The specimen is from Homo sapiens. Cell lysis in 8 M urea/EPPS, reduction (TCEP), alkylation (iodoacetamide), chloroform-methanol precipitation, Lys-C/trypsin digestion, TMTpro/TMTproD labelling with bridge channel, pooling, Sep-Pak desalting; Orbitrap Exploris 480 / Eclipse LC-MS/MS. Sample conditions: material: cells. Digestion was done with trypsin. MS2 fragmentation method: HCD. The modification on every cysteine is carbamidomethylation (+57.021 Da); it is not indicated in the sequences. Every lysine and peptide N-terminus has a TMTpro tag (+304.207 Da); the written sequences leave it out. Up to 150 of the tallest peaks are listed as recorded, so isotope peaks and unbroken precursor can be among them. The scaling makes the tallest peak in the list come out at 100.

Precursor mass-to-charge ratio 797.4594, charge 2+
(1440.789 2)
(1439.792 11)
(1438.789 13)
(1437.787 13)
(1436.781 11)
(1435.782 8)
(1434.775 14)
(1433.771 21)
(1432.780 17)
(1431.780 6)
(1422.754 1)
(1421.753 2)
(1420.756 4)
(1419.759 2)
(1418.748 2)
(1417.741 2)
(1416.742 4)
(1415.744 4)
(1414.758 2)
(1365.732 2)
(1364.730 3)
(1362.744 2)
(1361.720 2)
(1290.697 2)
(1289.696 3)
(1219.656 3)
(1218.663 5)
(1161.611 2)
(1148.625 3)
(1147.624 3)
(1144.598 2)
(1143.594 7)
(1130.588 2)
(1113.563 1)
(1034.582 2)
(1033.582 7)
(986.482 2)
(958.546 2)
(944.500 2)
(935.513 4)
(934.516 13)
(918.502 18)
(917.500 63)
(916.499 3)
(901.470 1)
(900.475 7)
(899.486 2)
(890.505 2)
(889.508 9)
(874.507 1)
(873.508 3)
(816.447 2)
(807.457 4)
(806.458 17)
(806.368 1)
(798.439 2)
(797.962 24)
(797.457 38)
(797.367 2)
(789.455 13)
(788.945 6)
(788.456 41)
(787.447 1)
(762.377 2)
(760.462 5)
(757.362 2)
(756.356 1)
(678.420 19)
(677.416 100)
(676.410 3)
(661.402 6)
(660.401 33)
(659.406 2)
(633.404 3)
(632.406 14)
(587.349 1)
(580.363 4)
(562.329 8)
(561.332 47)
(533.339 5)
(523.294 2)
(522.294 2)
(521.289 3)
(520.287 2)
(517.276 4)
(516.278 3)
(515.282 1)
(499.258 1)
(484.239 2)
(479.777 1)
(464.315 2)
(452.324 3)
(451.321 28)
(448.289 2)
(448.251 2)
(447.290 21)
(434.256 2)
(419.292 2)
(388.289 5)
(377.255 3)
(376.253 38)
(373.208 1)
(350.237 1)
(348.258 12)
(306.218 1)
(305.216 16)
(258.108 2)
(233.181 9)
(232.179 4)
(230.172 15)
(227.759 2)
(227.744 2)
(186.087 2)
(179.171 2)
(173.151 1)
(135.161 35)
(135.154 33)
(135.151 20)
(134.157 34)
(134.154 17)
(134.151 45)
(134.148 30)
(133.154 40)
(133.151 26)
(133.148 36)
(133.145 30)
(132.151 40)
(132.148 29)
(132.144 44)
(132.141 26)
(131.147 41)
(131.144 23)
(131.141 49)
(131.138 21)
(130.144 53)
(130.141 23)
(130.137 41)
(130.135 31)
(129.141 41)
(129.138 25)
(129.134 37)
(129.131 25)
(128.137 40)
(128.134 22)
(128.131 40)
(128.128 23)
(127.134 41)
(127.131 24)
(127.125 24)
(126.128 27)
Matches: {"AANVQEPEK": "99%"}
Formula: C57[13C]14H118N14[15N]4O22
Mass error: +1.5 ppm
Bonds covered: 8 of 8
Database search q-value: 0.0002
Protein match: Ribosomal RNA processing protein 1 homolog A (RRP1, P56182)
Residues: 447-455
Matched peaks: 126.128 (reporter ion), 127.125 (reporter ion), 127.131 (reporter ion), 127.134 (reporter ion), 128.128 (reporter ion), 128.131 (reporter ion), 128.134 (reporter ion), 128.137 (reporter ion), 129.131 (reporter ion), 129.134 (reporter ion), 129.138 (reporter ion), 129.141 (reporter ion), 130.135 (reporter ion), 130.137 (reporter ion), 130.141 (reporter ion), 130.144 (reporter ion), 131.138 (reporter ion), 131.141 (reporter ion), 131.144 (reporter ion), 131.147 (reporter ion), 132.141 (reporter ion), 132.144 (reporter ion), 132.148 (reporter ion), 132.151 (reporter ion), 133.145 (reporter ion), 133.148 (reporter ion), 133.151 (reporter ion), 133.154 (reporter ion), 134.148 (reporter ion), 134.151 (reporter ion), 134.154 (reporter ion), 134.157 (reporter ion), 135.151 (reporter ion), 135.154 (reporter ion), 135.161 (reporter ion), 186.087 (int(AN)), 258.108 (int(QE)), 305.216 (whole tag), 306.218 (whole tag isotope), 348.258 (a1+), 376.253 (b1+), 377.255 (b1+ isotope), 419.292 (a2+), 447.290 (b2+), 451.321 (y1+), 452.324 (y1+ isotope), 533.339 (a3+), 561.332 (b3+), 580.363 (y2+), 632.406 (a4+), 633.404 (a4+ isotope), 659.406 (y3-H2O+), 660.401 (b4+), 661.402 (b4+ isotope), 677.416 (y3+), 678.420 (y3+ isotope), 760.462 (a5+), 788.456 (b5+), 788.945 (p-NH3++), 789.455 (b5+ isotope), 797.457 (p++), 797.962 (p++ isotope), 806.458 (y4+), 807.457 (y4+ isotope), 889.508 (a6+), 890.505 (a6+ isotope), 899.486 (b6-H2O+), 900.475 (b6-NH3+), 916.499 (y5-H2O+), 917.500 (b6+), 918.502 (b6+ isotope), 934.516 (y5+), 935.513 (y5+ isotope), 1033.582 (y6+), 1034.582 (y6+ isotope), 1130.588 (y7-NH3+), 1143.594 (b8+), 1144.598 (b8+ isotope), 1147.624 (y7+), 1148.625 (y7+ isotope), 1218.663 (y8+), 1219.656 (y8+ isotope)